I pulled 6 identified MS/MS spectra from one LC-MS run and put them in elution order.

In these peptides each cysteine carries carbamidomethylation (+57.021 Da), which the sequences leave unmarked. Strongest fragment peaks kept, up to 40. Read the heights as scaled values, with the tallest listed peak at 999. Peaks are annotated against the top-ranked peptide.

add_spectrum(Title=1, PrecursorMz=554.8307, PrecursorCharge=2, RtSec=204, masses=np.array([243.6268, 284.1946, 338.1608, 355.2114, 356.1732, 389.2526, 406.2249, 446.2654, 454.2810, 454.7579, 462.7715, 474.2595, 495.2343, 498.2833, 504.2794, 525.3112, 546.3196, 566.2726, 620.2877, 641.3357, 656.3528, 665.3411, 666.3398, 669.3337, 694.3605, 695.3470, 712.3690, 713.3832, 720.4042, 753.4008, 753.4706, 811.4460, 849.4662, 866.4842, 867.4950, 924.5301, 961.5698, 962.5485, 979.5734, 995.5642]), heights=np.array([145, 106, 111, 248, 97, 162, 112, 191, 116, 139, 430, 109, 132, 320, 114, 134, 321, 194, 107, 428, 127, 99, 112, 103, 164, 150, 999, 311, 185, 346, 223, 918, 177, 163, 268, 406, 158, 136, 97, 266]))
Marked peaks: 712.3690 -> y6, 811.4460 -> y7, 462.7715 -> y8^2, 641.3357 -> y5, 924.5301 -> y8, 546.3196 -> parent-NH3^2, 498.2833 -> y9^2, 995.5642 -> y9, 720.4042 -> b7, 694.3605 -> y6-H2O, 389.2526 -> y3, 695.3470 -> y6-NH3, 962.5485 -> b9, 495.2343 -> int HDNK, 504.2794 -> y4, 406.2249 -> y7^2
Peptide matches: {"IALVAHDNKK": "90%", "IAIVAHDNKK": "10%"}
Leucine and isoleucine cannot be told apart here.

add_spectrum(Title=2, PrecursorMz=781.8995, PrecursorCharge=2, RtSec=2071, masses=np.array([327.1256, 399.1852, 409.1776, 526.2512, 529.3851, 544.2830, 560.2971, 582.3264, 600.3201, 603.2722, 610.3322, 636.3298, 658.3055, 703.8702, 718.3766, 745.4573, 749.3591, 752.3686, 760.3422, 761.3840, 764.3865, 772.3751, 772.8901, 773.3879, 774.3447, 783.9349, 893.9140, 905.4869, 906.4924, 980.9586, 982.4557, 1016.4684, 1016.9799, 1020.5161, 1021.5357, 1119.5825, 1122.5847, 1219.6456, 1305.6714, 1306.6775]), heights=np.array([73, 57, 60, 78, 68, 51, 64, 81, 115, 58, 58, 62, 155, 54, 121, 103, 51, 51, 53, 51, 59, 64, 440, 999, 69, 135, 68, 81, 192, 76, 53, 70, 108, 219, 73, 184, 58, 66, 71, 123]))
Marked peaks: 773.3879 -> parent-NH3^2, 772.8901 -> parent-H2O^2, 1020.5161 -> y8, 658.3055 -> b6, 745.4573 -> y6, 905.4869 -> y7, 526.2512 -> b5-NH3, 529.3851 -> y4
Peptide matches: {"QELATDCSEIIKR": "90%"}

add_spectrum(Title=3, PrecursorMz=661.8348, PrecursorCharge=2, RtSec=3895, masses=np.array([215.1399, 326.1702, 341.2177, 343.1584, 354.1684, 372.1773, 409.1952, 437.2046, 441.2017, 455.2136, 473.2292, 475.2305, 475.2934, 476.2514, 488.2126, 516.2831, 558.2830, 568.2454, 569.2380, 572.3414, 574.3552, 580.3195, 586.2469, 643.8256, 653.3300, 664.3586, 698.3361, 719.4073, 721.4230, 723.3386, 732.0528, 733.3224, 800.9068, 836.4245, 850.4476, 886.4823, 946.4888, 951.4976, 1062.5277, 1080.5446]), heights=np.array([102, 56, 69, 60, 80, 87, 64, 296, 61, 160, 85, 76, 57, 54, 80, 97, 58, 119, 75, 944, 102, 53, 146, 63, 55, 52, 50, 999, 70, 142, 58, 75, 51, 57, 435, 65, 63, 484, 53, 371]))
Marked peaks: 719.4073 -> y7, 572.3414 -> y6, 951.4976 -> y9, 850.4476 -> y8, 1080.5446 -> y10, 455.2136 -> b4-H2O, 586.2469 -> b5-H2O, 215.1399 -> a2, 372.1773 -> b3, 473.2292 -> b4, 354.1684 -> b3-H2O, 733.3224 -> b6-H2O, 475.2934 -> y5, 653.3300 -> parent-NH3^2, 476.2514 -> y9^2, 1062.5277 -> y10-H2O
Peptide matches: {"EIETMFPSLAGK": "99%"}

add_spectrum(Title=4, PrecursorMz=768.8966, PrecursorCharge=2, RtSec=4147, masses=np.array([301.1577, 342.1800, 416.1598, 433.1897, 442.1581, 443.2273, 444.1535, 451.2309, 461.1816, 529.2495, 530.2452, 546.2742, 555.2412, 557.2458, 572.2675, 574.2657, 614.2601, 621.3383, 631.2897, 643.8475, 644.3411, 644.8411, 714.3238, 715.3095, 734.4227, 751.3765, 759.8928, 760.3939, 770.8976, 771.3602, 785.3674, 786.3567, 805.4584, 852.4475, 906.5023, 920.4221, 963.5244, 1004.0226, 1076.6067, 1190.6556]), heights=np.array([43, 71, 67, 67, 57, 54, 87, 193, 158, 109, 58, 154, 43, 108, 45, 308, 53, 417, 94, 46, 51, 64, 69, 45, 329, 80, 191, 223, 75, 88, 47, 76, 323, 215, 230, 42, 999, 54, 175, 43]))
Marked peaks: 963.5244 -> y9, 621.3383 -> y5, 734.4227 -> y6, 805.4584 -> y7, 574.2657 -> b5, 906.5023 -> y8, 760.3939 -> parent-NH3^2, 451.2309 -> y3, 759.8928 -> parent-H2O^2, 1076.6067 -> y10, 461.1816 -> b4, 546.2742 -> a5, 557.2458 -> b5-NH3, 631.2897 -> b6, 444.1535 -> b4-NH3, 786.3567 -> b8-NH3, 342.1800 -> int NNL, 714.3238 -> b7-H2O, 433.1897 -> a4, 644.8411 -> y12-NH3^2 isotope, 443.2273 -> int TNNL, 614.2601 -> b6-NH3, 644.3411 -> y12-NH3^2, 785.3674 -> b8-H2O, 643.8475 -> y12-H2O^2, 715.3095 -> b7-NH3, 1190.6556 -> y11
Peptide matches: {"MTNNLGTALGIEFR": "99%"}

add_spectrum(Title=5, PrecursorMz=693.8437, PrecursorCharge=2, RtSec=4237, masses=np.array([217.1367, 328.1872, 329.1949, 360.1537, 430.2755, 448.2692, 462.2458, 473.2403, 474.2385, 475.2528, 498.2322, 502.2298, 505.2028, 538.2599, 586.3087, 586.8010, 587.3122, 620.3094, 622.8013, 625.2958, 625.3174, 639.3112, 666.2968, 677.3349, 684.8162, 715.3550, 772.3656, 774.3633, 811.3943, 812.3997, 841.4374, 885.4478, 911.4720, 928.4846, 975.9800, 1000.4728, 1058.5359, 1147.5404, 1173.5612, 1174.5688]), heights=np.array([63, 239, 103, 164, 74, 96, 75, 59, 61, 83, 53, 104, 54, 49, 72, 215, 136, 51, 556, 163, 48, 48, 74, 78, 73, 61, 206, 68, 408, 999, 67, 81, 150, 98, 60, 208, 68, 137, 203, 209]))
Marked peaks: 622.8013 -> y10^2, 1000.4728 -> y8, 772.3656 -> y6, 360.1537 -> int PFD, 625.2958 -> y5, 1147.5404 -> y9, 502.2298 -> b5, 885.4478 -> y7, 474.2385 -> a5, 473.2403 -> int PFDL, 620.3094 -> int PFDLF, 538.2599 -> y4
Peptide matches: {"AAPFDLFSNYNK": "99%"}

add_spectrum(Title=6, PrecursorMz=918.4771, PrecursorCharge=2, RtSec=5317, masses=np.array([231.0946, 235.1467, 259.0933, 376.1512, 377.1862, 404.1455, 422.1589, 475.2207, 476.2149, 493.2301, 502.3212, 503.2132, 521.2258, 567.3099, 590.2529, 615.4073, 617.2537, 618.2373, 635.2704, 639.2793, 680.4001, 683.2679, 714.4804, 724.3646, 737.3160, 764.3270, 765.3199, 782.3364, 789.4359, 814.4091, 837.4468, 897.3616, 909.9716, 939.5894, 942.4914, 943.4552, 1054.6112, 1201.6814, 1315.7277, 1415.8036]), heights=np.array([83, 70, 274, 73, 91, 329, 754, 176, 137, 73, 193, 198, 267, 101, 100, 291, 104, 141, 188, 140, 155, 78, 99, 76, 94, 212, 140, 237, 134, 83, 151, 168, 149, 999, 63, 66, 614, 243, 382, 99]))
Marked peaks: 939.5894 -> y8, 422.1589 -> b3, 1054.6112 -> y9, 1315.7277 -> y11, 404.1455 -> b3-H2O, 615.4073 -> y5, 259.0933 -> b2, 521.2258 -> b4, 1201.6814 -> y10, 782.3364 -> b6, 764.3270 -> b6-H2O, 503.2132 -> b4-H2O, 502.3212 -> y4, 635.2704 -> b5, 897.3616 -> b7, 680.4001 -> int PQVLEL, 909.9716 -> parent-NH3^2, 618.2373 -> b5-NH3, 765.3199 -> b6-NH3, 476.2149 -> int VNFD, 789.4359 -> y13^2, 617.2537 -> b5-H2O, 714.4804 -> y6, 231.0946 -> a2, 493.2301 -> a4
Peptide matches: {"EEYVNFDPQVLELIK": "99%"}

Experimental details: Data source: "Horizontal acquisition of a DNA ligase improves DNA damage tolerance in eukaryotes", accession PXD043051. The sample was obtained from Adineta vaga. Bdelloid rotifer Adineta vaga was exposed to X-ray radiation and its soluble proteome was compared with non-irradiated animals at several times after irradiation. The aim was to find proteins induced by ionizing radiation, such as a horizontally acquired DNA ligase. Protein cleavage by trypsin. The spectra were recorded on timsTOF Pro.